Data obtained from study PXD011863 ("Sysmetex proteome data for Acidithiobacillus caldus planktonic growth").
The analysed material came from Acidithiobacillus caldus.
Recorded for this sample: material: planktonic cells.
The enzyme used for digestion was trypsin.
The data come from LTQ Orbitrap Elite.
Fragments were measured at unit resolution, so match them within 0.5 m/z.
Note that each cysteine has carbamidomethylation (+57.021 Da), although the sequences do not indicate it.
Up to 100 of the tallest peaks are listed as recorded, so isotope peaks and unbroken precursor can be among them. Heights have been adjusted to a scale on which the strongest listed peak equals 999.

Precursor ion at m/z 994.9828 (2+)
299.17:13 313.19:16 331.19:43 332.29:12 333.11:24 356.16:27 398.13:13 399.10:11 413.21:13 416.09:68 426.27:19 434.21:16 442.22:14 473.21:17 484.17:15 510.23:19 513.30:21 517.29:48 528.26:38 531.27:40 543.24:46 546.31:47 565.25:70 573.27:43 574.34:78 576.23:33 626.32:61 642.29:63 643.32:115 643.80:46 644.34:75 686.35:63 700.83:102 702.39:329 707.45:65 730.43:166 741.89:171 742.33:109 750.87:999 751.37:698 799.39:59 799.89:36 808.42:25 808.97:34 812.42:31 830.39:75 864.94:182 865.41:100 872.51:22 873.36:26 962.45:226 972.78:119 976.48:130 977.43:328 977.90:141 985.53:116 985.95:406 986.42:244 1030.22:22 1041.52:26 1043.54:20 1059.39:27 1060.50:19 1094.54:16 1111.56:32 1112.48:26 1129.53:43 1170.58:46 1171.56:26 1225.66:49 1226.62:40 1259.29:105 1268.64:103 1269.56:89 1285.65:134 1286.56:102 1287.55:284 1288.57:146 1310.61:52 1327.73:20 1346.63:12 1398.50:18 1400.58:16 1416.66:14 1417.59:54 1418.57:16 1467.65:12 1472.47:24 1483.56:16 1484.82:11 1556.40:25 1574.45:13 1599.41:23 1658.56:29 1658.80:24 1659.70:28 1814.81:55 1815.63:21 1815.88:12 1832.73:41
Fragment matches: 331.19 = y2 | 356.16 = b3-H2O | 573.27 = y4 | 576.23 = b5 | 643.32 = y10(2+) | 686.35 = b6-H2O | 702.39 = y5 | 707.45 = y11(2+) | 741.89 = y12-H2O(2+) | 750.87 = y12(2+) | 808.42 = y13(2+) | 864.94 = y14(2+) | 985.95 = p-H2O(2+) | 1059.39 = b9 | 1060.50 = b9 M+1 | 1170.58 = y9-H2O | 1268.64 = y10-NH3 | 1285.65 = y10 | 1286.56 = y10 M+1 | 1287.55 = b11 | 1288.57 = b11 M+1 | 1416.66 = b12 | 1658.56 = b14 | 1814.81 = b15 | 1815.63 = b15 M+1
Rank 1: MEIDSKPEELDELERR
Est. probability: 99%
PTMs: none; Elemental formula: C82H137N23O32S; Precursor mass error: -0.5 ppm; Explained intensity: 43%; Cleavages seen: 10 of 15; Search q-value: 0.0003; Source protein: Chaperone protein ClpB (clpB, A0A1E7YLA4); Position in protein: 403-418; Species: Acidithiobacillus caldus; Observed mass: 1987.951 Da